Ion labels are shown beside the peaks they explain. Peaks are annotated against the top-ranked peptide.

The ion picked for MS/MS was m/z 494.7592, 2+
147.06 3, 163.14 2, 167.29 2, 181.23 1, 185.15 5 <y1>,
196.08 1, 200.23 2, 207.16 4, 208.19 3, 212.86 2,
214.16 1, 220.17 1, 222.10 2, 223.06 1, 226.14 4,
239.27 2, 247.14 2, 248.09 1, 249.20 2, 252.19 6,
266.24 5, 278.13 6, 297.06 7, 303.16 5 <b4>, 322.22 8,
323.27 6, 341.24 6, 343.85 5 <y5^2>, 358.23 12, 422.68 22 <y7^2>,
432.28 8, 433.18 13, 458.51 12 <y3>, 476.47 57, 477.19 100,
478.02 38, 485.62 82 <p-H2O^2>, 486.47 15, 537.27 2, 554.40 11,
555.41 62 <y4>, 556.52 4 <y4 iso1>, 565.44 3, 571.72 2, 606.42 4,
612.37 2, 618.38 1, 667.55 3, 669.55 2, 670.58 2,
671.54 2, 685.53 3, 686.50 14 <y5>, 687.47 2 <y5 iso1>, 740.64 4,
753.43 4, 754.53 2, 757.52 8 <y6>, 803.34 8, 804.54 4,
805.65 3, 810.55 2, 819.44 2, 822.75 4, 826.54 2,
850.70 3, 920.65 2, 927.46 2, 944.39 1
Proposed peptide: GSSAMPHK[+8.0142]R[+10.0083], confident
Elemental formula: C27[13C]12H67N9[15N]6O12S; Monoisotopic mass: 987.5039 Da; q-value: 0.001; Source protein: Adenylosuccinate lyase (purB, Q99SX9); Organism: Staphylococcus aureus; Order not fixed by the main ion series: G1-S2, H7-K8

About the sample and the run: Sample organism: Staphylococcus aureus subsp. aureus str. Newman. Recorded for this sample: strain: Newman; material: cells; medium: chemically defined medium without methionine; treatment: methionine addition after methionine deprivation; dose: 10 mM methionine. Cleavage enzyme: trypsin. Fragment masses are of low resolution, good to about 0.5 m/z.